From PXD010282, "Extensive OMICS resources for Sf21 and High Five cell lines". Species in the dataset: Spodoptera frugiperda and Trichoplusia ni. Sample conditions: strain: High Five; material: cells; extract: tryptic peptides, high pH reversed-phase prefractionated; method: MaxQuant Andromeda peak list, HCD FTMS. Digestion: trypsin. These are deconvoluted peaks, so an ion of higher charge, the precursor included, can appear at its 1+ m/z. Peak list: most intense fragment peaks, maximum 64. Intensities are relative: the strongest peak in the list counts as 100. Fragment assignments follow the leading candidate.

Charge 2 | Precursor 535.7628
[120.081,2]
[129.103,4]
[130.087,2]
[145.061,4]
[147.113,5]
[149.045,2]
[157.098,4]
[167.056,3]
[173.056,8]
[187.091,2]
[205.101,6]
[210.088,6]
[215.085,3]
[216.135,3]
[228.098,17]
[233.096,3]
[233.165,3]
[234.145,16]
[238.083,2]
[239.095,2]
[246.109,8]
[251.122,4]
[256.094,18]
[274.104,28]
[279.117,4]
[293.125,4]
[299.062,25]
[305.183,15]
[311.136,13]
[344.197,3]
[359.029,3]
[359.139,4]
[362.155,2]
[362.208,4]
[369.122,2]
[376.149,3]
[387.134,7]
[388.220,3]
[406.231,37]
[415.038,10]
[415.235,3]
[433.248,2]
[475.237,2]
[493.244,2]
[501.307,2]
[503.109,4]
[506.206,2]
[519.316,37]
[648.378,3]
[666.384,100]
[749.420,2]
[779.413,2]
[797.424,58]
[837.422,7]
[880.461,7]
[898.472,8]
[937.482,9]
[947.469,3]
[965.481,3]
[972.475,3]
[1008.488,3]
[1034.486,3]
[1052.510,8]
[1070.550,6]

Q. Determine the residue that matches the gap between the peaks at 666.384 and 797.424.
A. Subtraction gives 131.040, which matches the residue mass of methionine (M) (131.040).

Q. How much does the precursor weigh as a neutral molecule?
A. 1069.511 Da. Working: subtract the proton mass 1.00728 from the m/z, then multiply by 2.

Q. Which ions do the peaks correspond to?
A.
ion	m/z
y1 +K	147.11
y2 +S	234.15
y3 +A	305.18
y4 +T	406.23
y5 +I	519.32
y6 +F	666.38
y7 +M	797.42
y8 +T	898.47
b2 +DG	173.06
b3 +T	274.10
y1-H2O	129.10
y1-NH3	130.09
y2-H2O	216.14
y4-H2O	388.22
y5-H2O	501.31
y6-H2O	648.38
y7-H2O	779.41
y8-H2O	880.46
y9-H2O	937.48
b3-H2O	256.09
b4-H2O	387.13
a2	145.06
a3	246.11
int. TM-CO	205.10
int. TM-H2O	215.09
int. TM	233.10
int. MF-CO	251.12
int. MF	279.12
int. FIT-H2O	344.20
int. FIT	362.21
int. FITA	433.25
F immonium	120.08

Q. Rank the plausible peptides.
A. DGTMFITASK
Conf.: 0.99